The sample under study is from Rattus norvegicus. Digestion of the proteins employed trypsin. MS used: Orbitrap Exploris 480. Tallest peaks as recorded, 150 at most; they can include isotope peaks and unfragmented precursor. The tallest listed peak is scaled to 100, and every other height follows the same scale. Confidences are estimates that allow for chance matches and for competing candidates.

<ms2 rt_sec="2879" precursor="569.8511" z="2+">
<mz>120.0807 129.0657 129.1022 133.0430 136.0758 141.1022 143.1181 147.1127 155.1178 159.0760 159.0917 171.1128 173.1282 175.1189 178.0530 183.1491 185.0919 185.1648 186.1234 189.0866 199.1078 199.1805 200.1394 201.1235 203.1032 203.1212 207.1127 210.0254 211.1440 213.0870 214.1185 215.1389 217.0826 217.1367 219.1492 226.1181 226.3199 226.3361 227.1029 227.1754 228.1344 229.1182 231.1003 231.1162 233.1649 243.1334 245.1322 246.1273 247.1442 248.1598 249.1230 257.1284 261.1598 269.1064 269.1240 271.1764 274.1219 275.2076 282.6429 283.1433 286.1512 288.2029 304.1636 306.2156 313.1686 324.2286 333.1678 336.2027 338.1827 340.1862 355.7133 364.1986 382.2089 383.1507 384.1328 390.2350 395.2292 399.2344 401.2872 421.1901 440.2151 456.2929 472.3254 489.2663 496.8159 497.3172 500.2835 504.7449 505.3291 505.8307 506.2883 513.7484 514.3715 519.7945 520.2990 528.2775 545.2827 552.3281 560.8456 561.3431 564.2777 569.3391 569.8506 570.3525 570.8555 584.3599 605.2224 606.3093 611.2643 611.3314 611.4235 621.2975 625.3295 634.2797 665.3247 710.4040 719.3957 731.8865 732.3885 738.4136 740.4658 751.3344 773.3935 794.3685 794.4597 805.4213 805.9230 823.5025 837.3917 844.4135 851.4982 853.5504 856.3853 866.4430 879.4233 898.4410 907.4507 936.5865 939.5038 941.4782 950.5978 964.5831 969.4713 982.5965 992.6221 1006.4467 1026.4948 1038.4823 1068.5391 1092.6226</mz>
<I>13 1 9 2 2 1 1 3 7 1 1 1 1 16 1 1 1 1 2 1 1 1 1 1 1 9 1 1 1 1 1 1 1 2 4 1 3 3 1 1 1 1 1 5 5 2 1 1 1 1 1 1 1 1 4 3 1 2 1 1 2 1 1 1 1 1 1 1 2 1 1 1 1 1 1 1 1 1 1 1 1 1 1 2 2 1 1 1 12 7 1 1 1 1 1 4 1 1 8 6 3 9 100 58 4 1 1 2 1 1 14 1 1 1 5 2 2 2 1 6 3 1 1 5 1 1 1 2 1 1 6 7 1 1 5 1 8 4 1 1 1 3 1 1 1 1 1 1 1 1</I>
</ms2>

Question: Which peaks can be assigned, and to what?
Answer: 175.12 -> y1, 269.12 -> b2-NH3, 271.18 -> y2-NH3, 286.15 -> b2, 288.20 -> y2, 304.16 -> b5-H2O++, 306.22 -> y5++, 313.17 -> b5++, 324.23 -> int(PII), 340.19 -> int(LEP), 382.21 -> b3-NH3, 399.23 -> b3, 401.29 -> y3, 496.82 -> y8-NH3++, 497.32 -> y8-NH3++ M+1, 500.28 -> a4, 505.33 -> y8++, 505.83 -> y8++ M+1, 514.37 -> y4, 528.28 -> b4, 560.85 -> prec-H2O++, 561.34 -> prec-H2O++ M+1, 569.85 -> prec++, 570.35 -> prec++ M+1, 570.86 -> prec++ M+2, 611.42 -> y5, 625.33 -> b5, 738.41 -> b6, 740.47 -> y6, 823.50 -> a7, 851.50 -> b7, 853.55 -> y7, 936.59 -> a8, 964.58 -> b8, 992.62 -> y8-NH3

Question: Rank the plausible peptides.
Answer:
1) ERLEPIILR: 99%
Further peaks fit a co-eluting peptide: MHDLNTDQENLVGTHDAPIR (4+), giving 269.11 -> b2, 384.13 -> b3, 456.29 -> y4, 611.26 -> b5, 866.44 -> y8